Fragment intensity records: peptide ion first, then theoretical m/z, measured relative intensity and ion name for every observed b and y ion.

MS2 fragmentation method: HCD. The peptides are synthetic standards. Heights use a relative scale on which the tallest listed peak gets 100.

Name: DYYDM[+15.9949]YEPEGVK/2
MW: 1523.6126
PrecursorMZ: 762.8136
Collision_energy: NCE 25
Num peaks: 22
147.113 16 y1
246.181 3 y2
279.098 70 b2
303.203 16 y3
432.245 3 y4
442.161 12 b3
484.723 12 y8^2
529.298 100 y5
542.237 8 y9^2
557.188 13 b4
623.768 90 y10^2
658.341 32 y6
704.223 13 b5
705.300 6 y11^2
821.404 47 y7
867.287 8 b6
968.439 29 y8
996.329 15 b7
1083.466 75 y9
1246.530 33 y10
1279.446 1 b10
1378.514 3 b11

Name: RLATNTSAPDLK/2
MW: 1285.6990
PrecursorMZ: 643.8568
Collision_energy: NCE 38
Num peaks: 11
147.113 35 y1
260.197 44 y2
341.230 3 b3
375.224 7 y3
442.277 4 b4
472.277 16 y4
556.320 7 b5
657.368 6 b6
744.400 17 b7
815.437 33 b8
1027.517 100 b10

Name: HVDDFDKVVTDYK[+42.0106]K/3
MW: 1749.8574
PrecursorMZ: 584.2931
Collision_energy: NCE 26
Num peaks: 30
147.113 10 y1
237.135 30 b2
317.218 11 y2
352.162 4 b3
398.216 2 y6^2
429.193 8 b7^2
447.750 2 y7^2
467.188 17 b4
478.727 66 b8^2
480.282 20 y3
511.798 17 y8^2
528.261 28 b9^2
569.311 3 y9^2
578.785 4 b10^2
595.309 15 y4
614.257 16 b5
636.299 15 b11^2
642.845 15 y10^2
696.356 74 y5
700.359 7 y11^2
717.830 4 b12^2
729.284 58 b6
757.872 42 y12^2
795.425 100 y6
802.883 6 b13^2
807.406 30 y13^2
857.379 31 b7
894.493 35 y7
956.447 4 b8
1055.516 2 b9